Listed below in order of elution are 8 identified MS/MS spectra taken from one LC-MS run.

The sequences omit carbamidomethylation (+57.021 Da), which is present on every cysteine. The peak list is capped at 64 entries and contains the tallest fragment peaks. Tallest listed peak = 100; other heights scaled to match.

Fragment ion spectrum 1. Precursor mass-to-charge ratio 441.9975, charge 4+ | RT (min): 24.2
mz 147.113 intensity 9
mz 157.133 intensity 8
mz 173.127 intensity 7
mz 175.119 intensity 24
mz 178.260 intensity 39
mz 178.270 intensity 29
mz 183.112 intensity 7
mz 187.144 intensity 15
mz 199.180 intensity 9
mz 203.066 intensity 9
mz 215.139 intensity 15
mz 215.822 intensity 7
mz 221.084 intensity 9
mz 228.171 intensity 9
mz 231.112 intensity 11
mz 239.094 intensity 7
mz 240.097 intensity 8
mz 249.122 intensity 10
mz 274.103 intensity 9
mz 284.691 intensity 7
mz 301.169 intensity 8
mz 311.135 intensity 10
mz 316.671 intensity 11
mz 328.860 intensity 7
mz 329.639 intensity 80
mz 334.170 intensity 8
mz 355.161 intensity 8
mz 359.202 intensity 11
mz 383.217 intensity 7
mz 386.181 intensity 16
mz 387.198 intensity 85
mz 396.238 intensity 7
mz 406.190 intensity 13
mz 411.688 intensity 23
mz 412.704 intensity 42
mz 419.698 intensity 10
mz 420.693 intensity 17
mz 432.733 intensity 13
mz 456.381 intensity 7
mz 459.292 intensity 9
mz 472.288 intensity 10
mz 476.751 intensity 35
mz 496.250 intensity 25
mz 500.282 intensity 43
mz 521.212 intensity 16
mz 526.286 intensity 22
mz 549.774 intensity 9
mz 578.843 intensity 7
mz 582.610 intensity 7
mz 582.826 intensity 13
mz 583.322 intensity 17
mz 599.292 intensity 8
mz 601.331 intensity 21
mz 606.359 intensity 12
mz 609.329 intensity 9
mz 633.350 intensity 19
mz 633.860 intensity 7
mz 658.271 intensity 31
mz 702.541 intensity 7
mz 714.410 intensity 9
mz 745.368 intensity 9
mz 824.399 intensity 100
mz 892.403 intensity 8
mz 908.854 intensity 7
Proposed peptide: RTEITLVKPQESAHR, 0.99
Calculated mass: 1763.9642 Da
Protein match: Septin 9 (SEPTIN9, A0A096NT54)
Order not fixed by the main ion series: R1-E3, P9-Q10, E11-S12, A13-H14
Fragment assignments:
mz,ion
175.12,y1
383.22,y3
599.29,y5
824.40,y7
412.70,y7++
476.75,y8++
526.29,y9++
582.83,y10++
633.35,y11++
387.20,b3
500.28,b4
601.33,b5
301.17,b5++
714.41,b6
583.32,b5-H2O
359.20,a3
472.29,a4
187.14,internal-IT-CO
215.14,internal-IT
228.17,internal-VK
355.16,internal-PQE

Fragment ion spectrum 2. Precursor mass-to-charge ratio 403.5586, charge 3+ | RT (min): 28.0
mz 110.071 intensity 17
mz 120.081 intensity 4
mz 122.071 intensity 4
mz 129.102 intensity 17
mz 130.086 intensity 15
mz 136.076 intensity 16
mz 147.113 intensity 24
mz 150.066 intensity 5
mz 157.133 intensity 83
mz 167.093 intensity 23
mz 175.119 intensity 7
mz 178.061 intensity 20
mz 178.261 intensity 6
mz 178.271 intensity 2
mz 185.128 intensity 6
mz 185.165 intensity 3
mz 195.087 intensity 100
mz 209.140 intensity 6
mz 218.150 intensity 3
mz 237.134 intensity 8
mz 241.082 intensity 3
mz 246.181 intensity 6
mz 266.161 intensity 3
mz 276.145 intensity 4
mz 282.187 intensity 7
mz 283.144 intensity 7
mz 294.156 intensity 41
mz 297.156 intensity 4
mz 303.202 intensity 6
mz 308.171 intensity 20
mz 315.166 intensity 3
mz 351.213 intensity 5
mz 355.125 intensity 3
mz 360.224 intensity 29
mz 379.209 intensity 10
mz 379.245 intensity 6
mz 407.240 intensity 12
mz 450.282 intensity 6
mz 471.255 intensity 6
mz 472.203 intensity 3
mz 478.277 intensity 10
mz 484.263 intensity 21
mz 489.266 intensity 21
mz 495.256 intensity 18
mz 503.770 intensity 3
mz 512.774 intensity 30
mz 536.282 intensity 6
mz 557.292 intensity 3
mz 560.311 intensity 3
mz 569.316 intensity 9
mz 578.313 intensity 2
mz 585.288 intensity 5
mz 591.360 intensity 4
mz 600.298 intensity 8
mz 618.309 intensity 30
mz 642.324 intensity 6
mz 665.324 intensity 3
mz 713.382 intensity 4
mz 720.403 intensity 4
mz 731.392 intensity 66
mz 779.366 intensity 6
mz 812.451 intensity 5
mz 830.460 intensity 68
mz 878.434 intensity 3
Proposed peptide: AIGHVIEEGGVK, 0.99
Calculated mass: 1207.6561 Da
Protein match: Neuronal-specific septin-3 (A0A2I3MWG7)
Order not fixed by the main ion series: none
Fragment assignments:
mz,ion
147.11,y1
246.18,y2
303.20,y3
360.22,y4
489.27,y5
618.31,y6
731.39,y7
830.46,y8
484.26,y9++
512.77,y10++
569.32,y11++
185.13,b2
379.21,b4
478.28,b5
591.36,b6
720.40,b7
129.10,y1-H2O
130.09,y1-NH3
471.26,y5-H2O
600.30,y6-H2O
713.38,y7-H2O
812.45,y8-H2O
503.77,y10-H2O++
560.31,y11-H2O++
157.13,a2
351.21,a4
450.28,a5
167.09,internal-GH-CO
195.09,internal-GH
209.14,internal-HV-CO
237.13,internal-HV
294.16,internal-GHV
308.17,internal-IGH
407.24,internal-IGHV
110.07,imm H

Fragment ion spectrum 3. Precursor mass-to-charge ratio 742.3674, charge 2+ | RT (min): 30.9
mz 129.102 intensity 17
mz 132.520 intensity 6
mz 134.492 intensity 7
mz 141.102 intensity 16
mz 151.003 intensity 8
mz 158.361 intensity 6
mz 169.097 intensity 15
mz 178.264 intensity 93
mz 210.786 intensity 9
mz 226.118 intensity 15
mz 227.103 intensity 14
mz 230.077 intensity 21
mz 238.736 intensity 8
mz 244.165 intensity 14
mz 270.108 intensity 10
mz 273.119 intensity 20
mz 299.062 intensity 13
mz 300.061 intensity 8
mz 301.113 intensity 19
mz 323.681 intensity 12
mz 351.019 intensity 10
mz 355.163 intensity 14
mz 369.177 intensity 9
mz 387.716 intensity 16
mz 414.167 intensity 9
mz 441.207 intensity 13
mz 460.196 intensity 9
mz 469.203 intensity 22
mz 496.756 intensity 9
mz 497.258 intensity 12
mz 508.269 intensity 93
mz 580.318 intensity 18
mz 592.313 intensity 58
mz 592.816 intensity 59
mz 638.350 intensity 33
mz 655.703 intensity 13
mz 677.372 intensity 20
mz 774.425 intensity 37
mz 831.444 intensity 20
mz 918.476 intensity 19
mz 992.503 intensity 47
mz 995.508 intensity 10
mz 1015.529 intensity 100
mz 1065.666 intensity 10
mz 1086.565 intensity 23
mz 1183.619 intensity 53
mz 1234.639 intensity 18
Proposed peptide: GDGAPAPSGPPPPGPGR, 0.99
Calculated mass: 1482.7215 Da
Protein match: Receptor expression-enhancing protein (REEP1, A0A2I3M7Z2)
Order not fixed by the main ion series: G1-G3, P12-R17
Fragment assignments:
mz,ion
580.32,y6
677.37,y7
774.43,y8
387.72,y8++
831.44,y9
918.48,y10
1015.53,y11
508.27,y11++
1086.57,y12
1183.62,y13
592.31,y13++
230.08,b3
301.11,b4
469.20,b6
273.12,a4
441.21,a6
141.10,internal-AP-CO
169.10,internal-AP
226.12,internal-GAP
592.82,y13++ isotope
Further peaks fit a co-eluting peptide: TKPQQPVSEPAAPEQPAPEPK/3 at m/z 742.72, with y2 244.17, y6 638.35, y9 992.50, b9 995.51, b12 1234.64

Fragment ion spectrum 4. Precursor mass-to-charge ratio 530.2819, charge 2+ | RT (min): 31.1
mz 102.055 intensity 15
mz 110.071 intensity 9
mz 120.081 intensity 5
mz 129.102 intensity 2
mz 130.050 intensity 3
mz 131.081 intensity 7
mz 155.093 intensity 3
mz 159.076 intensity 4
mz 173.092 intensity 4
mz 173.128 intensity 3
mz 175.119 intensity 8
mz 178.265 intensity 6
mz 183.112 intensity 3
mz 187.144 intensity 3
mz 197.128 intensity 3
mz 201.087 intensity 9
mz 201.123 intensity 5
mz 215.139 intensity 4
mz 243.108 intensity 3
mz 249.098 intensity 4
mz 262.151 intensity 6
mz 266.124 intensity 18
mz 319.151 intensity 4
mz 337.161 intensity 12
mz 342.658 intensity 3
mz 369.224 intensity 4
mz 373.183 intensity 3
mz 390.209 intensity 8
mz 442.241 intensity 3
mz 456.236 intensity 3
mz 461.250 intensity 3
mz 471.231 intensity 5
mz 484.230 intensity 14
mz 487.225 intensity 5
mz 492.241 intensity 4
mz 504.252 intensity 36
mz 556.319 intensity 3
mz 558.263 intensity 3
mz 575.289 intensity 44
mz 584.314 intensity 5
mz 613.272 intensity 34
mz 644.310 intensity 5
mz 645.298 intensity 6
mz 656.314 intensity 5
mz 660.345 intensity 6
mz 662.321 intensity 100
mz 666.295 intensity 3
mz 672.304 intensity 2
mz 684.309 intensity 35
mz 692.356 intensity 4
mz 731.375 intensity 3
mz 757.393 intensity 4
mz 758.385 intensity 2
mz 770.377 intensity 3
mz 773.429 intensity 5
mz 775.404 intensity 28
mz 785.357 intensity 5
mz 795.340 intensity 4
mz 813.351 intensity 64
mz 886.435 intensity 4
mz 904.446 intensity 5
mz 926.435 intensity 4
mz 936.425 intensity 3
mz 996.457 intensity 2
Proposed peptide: SAQLAQWQK, 0.90
Calculated mass: 1058.5509 Da
Protein match: Cytochrome c oxidase assembly factor 3 (A0A2I3MGF0)
Order not fixed by the main ion series: S1-A2, A5-Q6, W7-K9
Fragment assignments:
mz,ion
461.25,y3
660.35,y5
773.43,y6
159.08,b2
129.10,y1-H2O
131.08,a2
Further peaks fit a co-eluting peptide: HQAFEAELSANQSR/3 at m/z 529.92, with y1 175.12, y2 262.15, b2 266.12, b3 337.16, y3 390.21, b4 484.23, y4 504.25, y5 575.29, b5 613.27, y6 662.32, b6 684.31, y7 775.40, b7 813.35, y8 904.45, b8 926.44

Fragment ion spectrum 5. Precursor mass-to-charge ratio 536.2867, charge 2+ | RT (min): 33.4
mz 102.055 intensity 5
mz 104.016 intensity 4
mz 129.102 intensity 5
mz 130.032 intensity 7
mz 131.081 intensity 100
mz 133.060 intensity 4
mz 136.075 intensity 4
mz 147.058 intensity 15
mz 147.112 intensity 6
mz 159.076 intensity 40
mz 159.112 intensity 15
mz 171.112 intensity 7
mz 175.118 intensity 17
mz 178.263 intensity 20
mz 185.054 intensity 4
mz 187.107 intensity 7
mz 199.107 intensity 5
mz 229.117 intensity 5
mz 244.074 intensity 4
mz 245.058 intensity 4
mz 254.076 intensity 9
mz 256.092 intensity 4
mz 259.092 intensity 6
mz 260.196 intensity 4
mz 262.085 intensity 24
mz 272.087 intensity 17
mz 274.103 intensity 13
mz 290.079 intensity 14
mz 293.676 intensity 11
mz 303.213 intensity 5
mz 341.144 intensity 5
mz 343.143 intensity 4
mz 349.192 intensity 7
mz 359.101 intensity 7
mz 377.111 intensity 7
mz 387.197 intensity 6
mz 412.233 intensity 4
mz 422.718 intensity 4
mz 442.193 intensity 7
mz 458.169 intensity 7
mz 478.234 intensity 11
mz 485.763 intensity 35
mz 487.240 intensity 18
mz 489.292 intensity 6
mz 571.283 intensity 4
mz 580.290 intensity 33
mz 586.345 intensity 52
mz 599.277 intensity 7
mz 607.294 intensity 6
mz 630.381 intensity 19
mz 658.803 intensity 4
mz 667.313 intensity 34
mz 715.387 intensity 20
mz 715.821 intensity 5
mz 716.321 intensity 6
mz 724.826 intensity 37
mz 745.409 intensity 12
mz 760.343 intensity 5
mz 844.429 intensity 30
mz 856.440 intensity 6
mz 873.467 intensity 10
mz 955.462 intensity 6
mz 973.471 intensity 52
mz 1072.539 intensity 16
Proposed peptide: TPQDPSSVLK, 0.90
Calculated mass: 1070.5608 Da
Protein match: Guanine nucleotide-binding protein-like 1 (GNL1, A0A2I3LI73)
Order not fixed by the main ion series: P5-V8
Fragment assignments:
mz,ion
147.11,y1
260.20,y2
630.38,y6
745.41,y7
873.47,y8
485.76,y9++
199.11,b2
442.19,b4
129.10,y1-H2O
856.44,y8-NH3
171.11,a2

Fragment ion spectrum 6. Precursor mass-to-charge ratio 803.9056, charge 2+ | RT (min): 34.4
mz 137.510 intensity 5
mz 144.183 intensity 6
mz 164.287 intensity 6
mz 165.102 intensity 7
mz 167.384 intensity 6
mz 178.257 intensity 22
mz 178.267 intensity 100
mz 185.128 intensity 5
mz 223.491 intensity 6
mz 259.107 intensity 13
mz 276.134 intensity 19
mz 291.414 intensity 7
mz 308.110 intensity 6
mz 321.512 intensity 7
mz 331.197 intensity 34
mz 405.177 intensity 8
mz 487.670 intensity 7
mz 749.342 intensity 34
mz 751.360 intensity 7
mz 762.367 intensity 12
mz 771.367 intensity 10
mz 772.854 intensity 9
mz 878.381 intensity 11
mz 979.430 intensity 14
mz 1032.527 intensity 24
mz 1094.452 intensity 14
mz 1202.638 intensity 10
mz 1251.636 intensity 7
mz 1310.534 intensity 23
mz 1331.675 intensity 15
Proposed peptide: FQEAVGQTGATSVPSK, 0.90
Calculated mass: 1605.7999 Da
Protein match: Tyrosine-protein phosphatase non-receptor type 23 (PTPN23, A0A096N5P7)
Order not fixed by the main ion series: F1-Q2, A4-V5, G6-V13, P14-K16
Fragment assignments:
mz,ion
331.20,y3
1032.53,y11
1202.64,y13
1331.68,y14
276.13,b2
405.18,b3
259.11,b2-NH3

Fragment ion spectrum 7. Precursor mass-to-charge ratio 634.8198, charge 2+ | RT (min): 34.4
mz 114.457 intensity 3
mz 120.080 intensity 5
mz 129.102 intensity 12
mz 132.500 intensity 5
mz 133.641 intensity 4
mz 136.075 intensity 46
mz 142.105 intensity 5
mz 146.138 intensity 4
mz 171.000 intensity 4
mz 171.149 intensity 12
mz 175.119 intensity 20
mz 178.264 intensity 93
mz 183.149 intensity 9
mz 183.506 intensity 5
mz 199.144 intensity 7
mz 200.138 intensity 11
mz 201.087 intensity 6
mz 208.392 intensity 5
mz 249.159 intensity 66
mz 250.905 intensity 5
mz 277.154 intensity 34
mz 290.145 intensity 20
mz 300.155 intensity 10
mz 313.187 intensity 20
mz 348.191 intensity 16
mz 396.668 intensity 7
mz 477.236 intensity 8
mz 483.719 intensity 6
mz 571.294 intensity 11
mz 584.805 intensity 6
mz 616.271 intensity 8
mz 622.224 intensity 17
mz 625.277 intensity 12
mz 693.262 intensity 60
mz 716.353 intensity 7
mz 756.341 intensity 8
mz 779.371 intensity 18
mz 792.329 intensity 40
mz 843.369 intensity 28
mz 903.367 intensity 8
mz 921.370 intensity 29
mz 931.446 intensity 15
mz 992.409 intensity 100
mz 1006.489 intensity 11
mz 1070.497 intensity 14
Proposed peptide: VVNISSM[+15.9949]M[+15.9949]SLR, 0.90
Calculated mass: 1267.6264 Da
Protein match: Carbonyl reductase [NADPH] 1 (CBR1, A0A8I5MZG4)
Order not fixed by the main ion series: S6-L10
Fragment assignments:
mz,ion
175.12,y1
756.34,y6
843.37,y7
1070.50,y9
199.14,b2
313.19,b3
779.37,y7-CH4SO
171.15,a2
Further peaks fit a co-eluting peptide: YLAEVACGDDR/2 at m/z 634.78, with b2 277.15, y2 290.15, b3 348.19, b4 477.24, y5 622.22, y6 693.26, y7 792.33, y8 921.37, y9 992.41

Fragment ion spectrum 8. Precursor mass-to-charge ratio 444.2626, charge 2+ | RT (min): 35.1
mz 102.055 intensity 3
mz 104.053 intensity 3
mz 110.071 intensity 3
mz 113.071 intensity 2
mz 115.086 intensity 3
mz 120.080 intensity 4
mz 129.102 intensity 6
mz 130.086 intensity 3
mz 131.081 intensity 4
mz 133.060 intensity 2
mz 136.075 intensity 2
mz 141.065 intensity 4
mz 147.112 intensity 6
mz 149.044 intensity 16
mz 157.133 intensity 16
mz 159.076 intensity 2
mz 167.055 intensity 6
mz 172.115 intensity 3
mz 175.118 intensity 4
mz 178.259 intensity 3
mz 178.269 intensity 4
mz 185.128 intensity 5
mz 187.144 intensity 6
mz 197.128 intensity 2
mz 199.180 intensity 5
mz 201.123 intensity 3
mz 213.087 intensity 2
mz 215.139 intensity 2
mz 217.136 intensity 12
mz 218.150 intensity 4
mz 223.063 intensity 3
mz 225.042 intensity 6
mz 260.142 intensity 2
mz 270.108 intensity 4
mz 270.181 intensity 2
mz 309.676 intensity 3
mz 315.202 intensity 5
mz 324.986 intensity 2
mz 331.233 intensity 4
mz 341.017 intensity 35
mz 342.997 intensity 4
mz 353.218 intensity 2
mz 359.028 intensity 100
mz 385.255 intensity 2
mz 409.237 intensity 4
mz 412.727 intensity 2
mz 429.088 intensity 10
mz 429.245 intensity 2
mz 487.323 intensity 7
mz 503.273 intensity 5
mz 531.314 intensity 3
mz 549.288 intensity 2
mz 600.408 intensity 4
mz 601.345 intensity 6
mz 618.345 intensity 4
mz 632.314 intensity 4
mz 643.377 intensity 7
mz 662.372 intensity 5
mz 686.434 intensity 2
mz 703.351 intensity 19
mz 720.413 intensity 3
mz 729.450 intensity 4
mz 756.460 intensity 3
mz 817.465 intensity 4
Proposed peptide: GTEIGVLAK, 0.90
Calculated mass: 886.5124 Da
Protein match: GTP:AMP phosphotransferase AK3, mitochondrial (AK3, A0A096P1M3)
Order not fixed by the main ion series: G1-T2, G5-V6
Fragment assignments:
mz,ion
147.11,y1
218.15,y2
331.23,y3
487.32,y5
600.41,y6
729.45,y7
159.08,b2
129.10,y1-H2O
130.09,y1-NH3
201.12,y2-NH3
141.07,b2-H2O
270.11,b3-H2O
131.08,a2
102.06,imm E

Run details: Experimental condition: organism: Papio (baboon). The digestion used trypsin. Instrument = Orbitrap Fusion Lumos; fragmentation = HCD.